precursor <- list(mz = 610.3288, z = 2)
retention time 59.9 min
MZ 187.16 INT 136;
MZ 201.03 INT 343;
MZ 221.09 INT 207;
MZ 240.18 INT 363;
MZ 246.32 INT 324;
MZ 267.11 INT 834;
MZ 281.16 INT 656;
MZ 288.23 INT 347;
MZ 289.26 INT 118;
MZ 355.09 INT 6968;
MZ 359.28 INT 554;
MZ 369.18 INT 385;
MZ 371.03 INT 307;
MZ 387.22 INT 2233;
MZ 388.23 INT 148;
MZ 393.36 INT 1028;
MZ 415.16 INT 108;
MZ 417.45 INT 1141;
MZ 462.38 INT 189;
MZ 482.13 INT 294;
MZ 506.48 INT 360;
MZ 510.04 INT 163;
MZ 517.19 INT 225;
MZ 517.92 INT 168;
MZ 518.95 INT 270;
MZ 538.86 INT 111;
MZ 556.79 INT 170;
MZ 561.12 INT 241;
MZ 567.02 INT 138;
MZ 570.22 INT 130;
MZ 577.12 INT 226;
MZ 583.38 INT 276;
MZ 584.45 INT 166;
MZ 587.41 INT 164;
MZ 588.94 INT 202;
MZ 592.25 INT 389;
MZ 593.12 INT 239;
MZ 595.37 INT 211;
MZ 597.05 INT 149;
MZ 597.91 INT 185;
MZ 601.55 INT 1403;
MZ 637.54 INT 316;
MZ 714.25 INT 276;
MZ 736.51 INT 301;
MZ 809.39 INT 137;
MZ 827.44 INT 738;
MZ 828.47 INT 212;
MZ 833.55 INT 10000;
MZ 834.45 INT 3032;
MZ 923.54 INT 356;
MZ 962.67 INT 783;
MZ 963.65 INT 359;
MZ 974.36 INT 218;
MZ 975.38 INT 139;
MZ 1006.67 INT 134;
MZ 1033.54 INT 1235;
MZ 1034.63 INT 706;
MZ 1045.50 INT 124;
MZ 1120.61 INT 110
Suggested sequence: VSAEPVMLFAR (0.99)
Mods: none
Molecular formula: C55H90N14O15S
Calculated mass: 1218.6431 Da
Matched intensity: 63%
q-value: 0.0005
Source protein: Methionine--tRNA ligase (metG, A0A1M5ZXV0)
Position in protein: 501-511
Taxon: Butyrivibrio fibrisolvens
Observed mass: 1218.643 Da
Order not fixed by the main ion series: A10-R11
Ion assignments: 240.18 -> b3-H2O, 246.32 -> y2, 359.28 -> a4, 387.22 -> b4, 388.23 -> b4 M+1, 393.36 -> y3, 417.45 -> y7++, 482.13 -> y8++, 506.48 -> y4, 561.12 -> y10++, 583.38 -> b6, 601.55 -> prec-H2O++, 637.54 -> y5, 736.51 -> y6, 827.44 -> b8, 828.47 -> b8 M+1, 833.55 -> y7, 834.45 -> y7 M+1, 962.67 -> y8, 963.65 -> y8 M+1, 1033.54 -> y9, 1034.63 -> y9 M+1

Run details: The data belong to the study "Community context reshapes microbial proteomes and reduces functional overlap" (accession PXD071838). Seven gut bacterial species were grown in YCFA medium with wheat straw fiber or fructose as single cultures, pairwise cultures and four-member consortia to test how community partners reshape each species' proteome. Cell pellets and culture supernatants were profiled by GeLC-MS/MS or fractionated shotgun proteomics. Digestion of the proteins employed trypsin. Which fragmentation method? CID. Fragment m/z values are accurate only to about 0.5.